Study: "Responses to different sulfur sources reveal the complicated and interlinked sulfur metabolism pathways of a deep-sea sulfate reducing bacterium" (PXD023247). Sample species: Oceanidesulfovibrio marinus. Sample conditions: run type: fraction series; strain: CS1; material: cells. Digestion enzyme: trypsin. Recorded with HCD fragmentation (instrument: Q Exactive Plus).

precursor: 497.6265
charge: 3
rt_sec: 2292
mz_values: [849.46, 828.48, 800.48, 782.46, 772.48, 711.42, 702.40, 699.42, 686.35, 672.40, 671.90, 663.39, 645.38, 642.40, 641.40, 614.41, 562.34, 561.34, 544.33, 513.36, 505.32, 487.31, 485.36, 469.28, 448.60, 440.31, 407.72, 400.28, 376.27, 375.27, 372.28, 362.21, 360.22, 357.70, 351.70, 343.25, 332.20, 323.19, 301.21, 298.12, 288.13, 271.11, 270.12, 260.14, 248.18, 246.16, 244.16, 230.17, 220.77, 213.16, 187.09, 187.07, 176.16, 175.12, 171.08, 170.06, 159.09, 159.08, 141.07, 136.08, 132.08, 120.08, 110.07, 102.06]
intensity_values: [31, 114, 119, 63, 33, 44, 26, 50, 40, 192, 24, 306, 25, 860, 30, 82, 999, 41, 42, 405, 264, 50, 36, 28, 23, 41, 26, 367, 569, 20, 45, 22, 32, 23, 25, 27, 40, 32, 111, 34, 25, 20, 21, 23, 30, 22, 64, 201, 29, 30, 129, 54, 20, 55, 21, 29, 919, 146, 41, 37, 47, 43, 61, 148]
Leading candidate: [+229.1629]-AVIEWTGEK[+229.1629]
How sure: very strong, 99%
Formula: C63[13C]8H113N13[15N]2O19
Error: +2.0 ppm
Share of listed intensity explained: 80%
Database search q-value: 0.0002
Protein match: Formate dehydrogenase-N subunit alpha (fdnG, A0ABX6NIA5)
Observed mass: 1489.858 Da
Matched peaks: 376.27 = y1; 505.32 = y2; 562.34 = y3; 663.39 = y4; 332.20 = y4^2; 849.46 = y5; 301.21 = b1; 400.28 = b2; 513.36 = b3; 642.40 = b4; 828.48 = b5; 487.31 = y2-H2O; 244.16 = y2-H2O^2; 544.33 = y3-H2O; 645.38 = y4-H2O; 323.19 = y4-H2O^2; 372.28 = a2; 485.36 = a3; 614.41 = a4; 141.07 = internal TG-H2O; 159.08 = internal TG; 187.07 = internal GE; 213.16 = internal VI; 260.14 = internal WT-CO; 270.12 = internal WT-H2O; 288.13 = internal WT; 102.06 = imm E; 159.09 = imm W; 230.17 = cleaved tag